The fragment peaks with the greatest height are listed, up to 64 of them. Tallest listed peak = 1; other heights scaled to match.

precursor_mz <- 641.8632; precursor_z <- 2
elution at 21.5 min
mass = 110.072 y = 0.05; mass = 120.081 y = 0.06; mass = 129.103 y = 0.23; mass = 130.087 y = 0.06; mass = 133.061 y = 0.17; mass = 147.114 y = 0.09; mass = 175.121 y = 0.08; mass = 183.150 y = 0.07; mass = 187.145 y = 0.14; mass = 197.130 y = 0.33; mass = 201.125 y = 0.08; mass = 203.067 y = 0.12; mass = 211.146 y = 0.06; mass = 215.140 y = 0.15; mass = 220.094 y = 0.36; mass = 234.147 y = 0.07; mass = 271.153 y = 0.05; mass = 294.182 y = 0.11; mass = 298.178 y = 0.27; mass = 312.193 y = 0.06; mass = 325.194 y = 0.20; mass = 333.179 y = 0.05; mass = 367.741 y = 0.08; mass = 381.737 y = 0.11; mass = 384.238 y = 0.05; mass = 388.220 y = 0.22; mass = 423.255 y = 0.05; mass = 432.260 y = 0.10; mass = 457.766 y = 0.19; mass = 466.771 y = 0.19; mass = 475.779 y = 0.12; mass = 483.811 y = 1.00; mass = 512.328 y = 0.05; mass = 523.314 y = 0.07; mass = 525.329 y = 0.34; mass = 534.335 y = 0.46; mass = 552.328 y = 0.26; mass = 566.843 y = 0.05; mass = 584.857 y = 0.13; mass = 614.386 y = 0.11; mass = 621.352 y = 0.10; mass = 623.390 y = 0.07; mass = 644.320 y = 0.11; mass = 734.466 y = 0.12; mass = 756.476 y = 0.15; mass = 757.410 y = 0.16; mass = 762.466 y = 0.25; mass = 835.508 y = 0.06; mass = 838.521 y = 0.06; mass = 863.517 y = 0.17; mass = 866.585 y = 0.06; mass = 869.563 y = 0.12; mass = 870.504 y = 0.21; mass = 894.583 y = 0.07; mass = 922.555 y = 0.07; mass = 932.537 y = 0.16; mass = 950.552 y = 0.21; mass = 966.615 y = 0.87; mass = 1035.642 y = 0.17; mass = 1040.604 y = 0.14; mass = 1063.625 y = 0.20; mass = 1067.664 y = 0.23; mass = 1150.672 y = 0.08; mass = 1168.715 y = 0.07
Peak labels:
133.06: y1
220.09: y2
333.18: y3
271.15: b3
384.24: b4
552.33: b6
325.19: b7++
762.47: b8
381.74: b8++
863.52: b9
432.26: b9++
950.55: b10
475.78: b10++
1063.63: b11
1150.67: b12
203.07: y2-NH3
423.26: b9-H2O++
932.54: b10-H2O
466.77: b10-H2O++
523.31: b11-H2O++
922.56: a10
1035.64: a11
294.18: int. PIT-H2O
312.19: int. PIT
Rank 1: GGRIPAPITSLSN (prob. 99%)
Mods: none; Chemical formula: C55H95N17O18; Mass error: +6.0 ppm; Protein's organism: Acididesulfobacillus acetoxydans
Likely co-fragmented peptide: LTTPLIRVPGSK [z=2] - y1 147.11, b2 215.14, y2 234.15, y4 388.22, y7 756.48, y8 869.56, b8 894.58, y9 966.62, y10 1067.66, y11 1168.72

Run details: Biological source: Acididesulfobacillus acetoxydans. Recorded for this sample: strain: DSM 29876; material: cells; medium: anoxic basal medium with glycerol and yeast extract; time: mid-exponential phase; treatment: nitrate as electron acceptor (20 mM nitrate). Digestion protease: trypsin. Fragmentation was carried out by HCD, with Orbitrap Exploris 480 as the instrument.